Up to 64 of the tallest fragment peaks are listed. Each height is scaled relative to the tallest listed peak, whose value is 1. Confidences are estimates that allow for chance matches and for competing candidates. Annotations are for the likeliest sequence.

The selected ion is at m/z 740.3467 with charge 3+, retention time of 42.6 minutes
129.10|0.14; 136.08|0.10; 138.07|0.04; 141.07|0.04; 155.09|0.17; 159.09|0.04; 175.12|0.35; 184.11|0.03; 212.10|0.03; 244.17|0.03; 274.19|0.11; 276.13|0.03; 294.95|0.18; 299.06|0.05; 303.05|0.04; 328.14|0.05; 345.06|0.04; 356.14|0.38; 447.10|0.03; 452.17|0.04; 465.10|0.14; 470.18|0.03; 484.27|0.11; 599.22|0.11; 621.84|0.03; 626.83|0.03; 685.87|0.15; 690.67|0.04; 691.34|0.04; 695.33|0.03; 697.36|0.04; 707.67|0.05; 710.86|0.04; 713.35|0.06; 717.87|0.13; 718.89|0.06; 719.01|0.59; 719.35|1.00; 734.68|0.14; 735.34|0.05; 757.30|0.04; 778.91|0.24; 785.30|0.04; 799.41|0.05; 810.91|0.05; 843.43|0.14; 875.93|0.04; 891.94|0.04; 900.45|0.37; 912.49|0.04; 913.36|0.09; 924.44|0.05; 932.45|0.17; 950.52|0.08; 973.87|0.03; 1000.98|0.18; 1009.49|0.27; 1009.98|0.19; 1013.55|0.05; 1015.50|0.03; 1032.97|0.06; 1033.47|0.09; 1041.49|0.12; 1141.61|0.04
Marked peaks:
- 159.09: Imm-W
- 175.12: y1
- 276.13: internal GAF
- 328.14: a2
- 356.14: b2
- 452.17: b3-H2O
- 470.18: b3
- 599.22: b4
- 685.87: y12-CH4SO^2
- 717.87: y12^2
- 719.01: parent-CH4SO^3
- 719.35: parent-CH4SO^3 isotope
- 734.68: parent-NH3^3
- 778.91: y13-CH4SO^2
- 785.30: b5
- 810.91: y13^2
- 900.45: y15-CH4SO^2
- 913.36: b7
- 932.45: y15^2
- 1009.49: y16-CH4SO^2
- 1032.97: y16-NH3^2
- 1033.47: y16-NH3^2 isotope
- 1041.49: y16^2
Suggested sequence: HW[Dioxidation]NEWGAFQPQM[Oxidation]QSLRR (0.35)
Observed mass: 2218.018 Da

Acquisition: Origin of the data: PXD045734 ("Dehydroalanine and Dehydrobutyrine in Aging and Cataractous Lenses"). The sample analysed here came from Homo sapiens. Sample details: material: lens fiber cells; extract: urea-insoluble fraction; lens region: cortex. Protease for the digest: trypsin. Fragmentation was carried out by HCD, with Q Exactive as the instrument.